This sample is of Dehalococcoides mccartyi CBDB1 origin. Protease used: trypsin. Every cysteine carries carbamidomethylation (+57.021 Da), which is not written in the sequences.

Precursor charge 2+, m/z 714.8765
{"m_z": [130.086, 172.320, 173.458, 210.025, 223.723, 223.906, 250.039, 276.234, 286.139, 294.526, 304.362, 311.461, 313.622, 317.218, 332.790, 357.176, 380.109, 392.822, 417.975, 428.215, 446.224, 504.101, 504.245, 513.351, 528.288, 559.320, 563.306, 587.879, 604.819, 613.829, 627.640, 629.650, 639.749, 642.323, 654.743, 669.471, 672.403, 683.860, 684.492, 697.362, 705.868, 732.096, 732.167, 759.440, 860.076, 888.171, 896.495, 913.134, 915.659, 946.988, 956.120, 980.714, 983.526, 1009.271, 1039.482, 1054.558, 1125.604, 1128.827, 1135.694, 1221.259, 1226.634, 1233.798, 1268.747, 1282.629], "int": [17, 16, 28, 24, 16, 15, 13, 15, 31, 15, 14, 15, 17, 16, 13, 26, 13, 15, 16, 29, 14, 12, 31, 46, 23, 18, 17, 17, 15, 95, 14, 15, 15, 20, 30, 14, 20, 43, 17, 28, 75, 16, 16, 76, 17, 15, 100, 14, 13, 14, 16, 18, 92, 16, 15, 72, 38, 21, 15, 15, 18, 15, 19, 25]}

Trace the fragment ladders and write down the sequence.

With a charge of 2+, the precursor at m/z 714.8765 amounts to 1427.738 Da as a neutral molecule.

y series, reading in from the C-terminus, initial value water plus a proton (19.018):
y ion 317.218: +298.200 = a gap (residues unknown)
y ion 559.320: +242.102 = a gap that could be N + Q
y ion 672.403: +113.083 = L/I
y ion 759.440: +87.037 = S
y ion 896.495: +137.055 = H
y ion 983.526: +87.031 = S
y ion 1054.558: +71.032 = A
y ion 1125.604: +71.046 = A
y ion 1226.634: +101.030 = T
Remainder from the last y ion to MH+: 202.11 = perhaps T + T

For the b series, read from the N-terminus and start from a proton (1.007):
b ion 446.224: +445.217 = a gap (residues unknown)
b ion 1282.629: +836.405 = a gap (residues unknown)
MH+ minus water minus the last b ion: 128.11 = K

Across the two ladders, b 1282.629 to the complement of y 317.218: 170.09 = a gap that could be A + V, or G + L/I

Reading, N- to C-terminus: (202.11 Da)TAASHSL(242.102 Da)(170.09 Da)K (unresolved stretches are given as masses). Mass does not tell L from I, so L stands for either.

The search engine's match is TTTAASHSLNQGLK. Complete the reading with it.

The gap of 202.11 is TT, calculated 202.095.
The gap of 242.102 is NQ, calculated 242.102.
The gap of 170.09 is GL, calculated 170.106.
The peptide's calculated mass is 1427.737 Da.

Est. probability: 99%
Fragment annotation:
  130.086 y1-NH3
  286.139 b3-H2O
  317.218 y3
  357.176 b4-H2O
  428.215 b5-H2O
  446.224 b5
  559.320 y5
  563.306 y11^2
  604.819 y12-H2O^2
  613.829 y12^2
  672.403 y6
  705.868 parent-H2O^2
  759.440 y7
  896.495 y8
  983.526 y9
  1054.558 y10
  1125.604 y11
  1226.634 y12
  1282.629 b13